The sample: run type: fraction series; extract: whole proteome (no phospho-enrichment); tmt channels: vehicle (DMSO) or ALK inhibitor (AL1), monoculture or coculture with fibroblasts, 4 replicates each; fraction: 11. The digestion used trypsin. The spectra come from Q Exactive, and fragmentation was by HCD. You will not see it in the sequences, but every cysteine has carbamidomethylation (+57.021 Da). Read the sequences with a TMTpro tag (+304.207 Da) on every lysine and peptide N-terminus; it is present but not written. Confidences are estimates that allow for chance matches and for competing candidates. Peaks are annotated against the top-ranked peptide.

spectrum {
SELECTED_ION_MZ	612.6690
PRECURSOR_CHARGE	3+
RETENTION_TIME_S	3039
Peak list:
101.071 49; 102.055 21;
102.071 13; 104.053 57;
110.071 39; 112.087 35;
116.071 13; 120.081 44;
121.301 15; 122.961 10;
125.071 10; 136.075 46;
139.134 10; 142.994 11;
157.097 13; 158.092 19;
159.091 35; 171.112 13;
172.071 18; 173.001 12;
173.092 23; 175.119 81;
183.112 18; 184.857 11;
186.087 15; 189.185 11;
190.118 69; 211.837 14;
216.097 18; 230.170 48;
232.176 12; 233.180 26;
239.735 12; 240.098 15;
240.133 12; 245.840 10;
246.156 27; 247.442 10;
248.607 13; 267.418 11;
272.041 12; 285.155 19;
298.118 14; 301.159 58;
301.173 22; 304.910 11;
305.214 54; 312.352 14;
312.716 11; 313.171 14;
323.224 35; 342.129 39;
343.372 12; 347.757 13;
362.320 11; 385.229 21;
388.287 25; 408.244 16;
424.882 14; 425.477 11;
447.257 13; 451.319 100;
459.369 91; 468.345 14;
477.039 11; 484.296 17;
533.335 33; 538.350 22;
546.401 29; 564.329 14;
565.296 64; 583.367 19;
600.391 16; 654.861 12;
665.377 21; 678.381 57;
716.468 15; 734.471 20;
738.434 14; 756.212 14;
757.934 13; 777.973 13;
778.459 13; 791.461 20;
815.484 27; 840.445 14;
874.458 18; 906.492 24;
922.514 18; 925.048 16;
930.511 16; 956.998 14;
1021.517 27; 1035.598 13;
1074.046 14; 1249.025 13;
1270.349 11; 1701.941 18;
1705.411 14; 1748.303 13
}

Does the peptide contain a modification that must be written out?
None.

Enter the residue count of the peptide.
13 residues long.

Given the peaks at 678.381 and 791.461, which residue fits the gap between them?
They sit 113.080 apart, and that matches leucine or isoleucine (L/I) (residue mass 113.084).

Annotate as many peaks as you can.
m/z 175.119: y1
m/z 246.156: y2
m/z 600.391: y5
m/z 815.484: y7
m/z 408.244: y7 2+
m/z 930.511: y8
m/z 565.296: b2
m/z 678.381: b3
m/z 791.461: b4
m/z 906.492: b5
m/z 1021.517: b6
m/z 158.092: y1-NH3
m/z 385.229: y3-NH3
m/z 484.296: y4-NH3
m/z 583.367: y5-NH3
m/z 102.055: E immonium
m/z 104.053: M immonium
m/z 112.087: R-NH3 immonium
m/z 305.214: intact tag

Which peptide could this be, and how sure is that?
MELIDDNTVVRAR
Probability correct: 99%